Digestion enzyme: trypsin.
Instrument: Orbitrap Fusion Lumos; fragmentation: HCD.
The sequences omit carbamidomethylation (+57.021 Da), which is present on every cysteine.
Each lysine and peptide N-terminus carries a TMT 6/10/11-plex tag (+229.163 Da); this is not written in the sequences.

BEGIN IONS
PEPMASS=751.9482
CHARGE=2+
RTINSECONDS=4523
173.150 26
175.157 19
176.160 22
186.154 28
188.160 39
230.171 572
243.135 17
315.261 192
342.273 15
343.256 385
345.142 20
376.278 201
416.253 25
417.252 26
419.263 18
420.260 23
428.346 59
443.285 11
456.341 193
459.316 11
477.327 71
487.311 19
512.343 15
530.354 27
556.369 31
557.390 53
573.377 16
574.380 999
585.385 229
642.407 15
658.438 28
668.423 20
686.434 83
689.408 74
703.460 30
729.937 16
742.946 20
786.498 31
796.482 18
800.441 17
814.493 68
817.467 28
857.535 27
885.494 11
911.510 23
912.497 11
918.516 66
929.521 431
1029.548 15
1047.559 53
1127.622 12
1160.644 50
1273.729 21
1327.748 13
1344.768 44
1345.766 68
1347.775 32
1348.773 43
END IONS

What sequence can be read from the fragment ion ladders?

The 2+ precursor ion, m/z 751.9482, has neutral mass 1501.882 Da.

y ladder as read from the C-terminus, with water plus a proton (19.018) as the base:
y1 376.278: +357.260 = K(+229.16)
y2 477.327: +101.049 = T
y3 574.380: +97.053 = P
y4 689.408: +115.028 = D
y5 817.467: +128.059 = Q
y6 918.516: +101.049 = T
y7 1047.559: +129.043 = E
y8 1160.644: +113.085 = L/I
What is left from the last y ion to MH+: 342.25 = L/I with the terminal +229.16

b series | from N-terminus | start H+ (1.007):
b1 343.256: +342.249 = L/I with the terminal +229.16
b2 456.341: +113.085 = L/I
b3 585.385: +129.044 = E
b4 686.434: +101.049 = T
b5 814.493: +128.059 = Q
b6 929.521: +115.028 = D
b8 1127.622: +198.101 = possibly P + T (order not shown)
Last b ion to MH+ minus water: 357.26 = K(+229.16)

The matched sequence, LIETQDPTK, has a theoretical mass of 1501.876 Da. The mass differences alone cannot distinguish L from I.

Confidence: 0.99
What each peak is:
574.380	y3
230.171	tag ion
929.521	b6
343.256	b1
585.385	b3
376.278	y1
456.341	b2
315.261	a1
686.434	b4
689.408	y4
477.327	y2
814.493	b5
918.516	y6
428.346	a2
1047.559	y7
557.390	a3
1160.644	y8
556.369	y3-H2O
786.498	a5
817.467	y5
658.438	a4
911.510	b6-H2O
668.423	b4-H2O
345.142	internal TQD
742.946	parent-H2O++
796.482	b5-H2O
800.441	y5-NH3
243.135	internal IE
1029.548	y7-H2O
1127.622	b8
912.497	b6-NH3
459.316	y2-H2O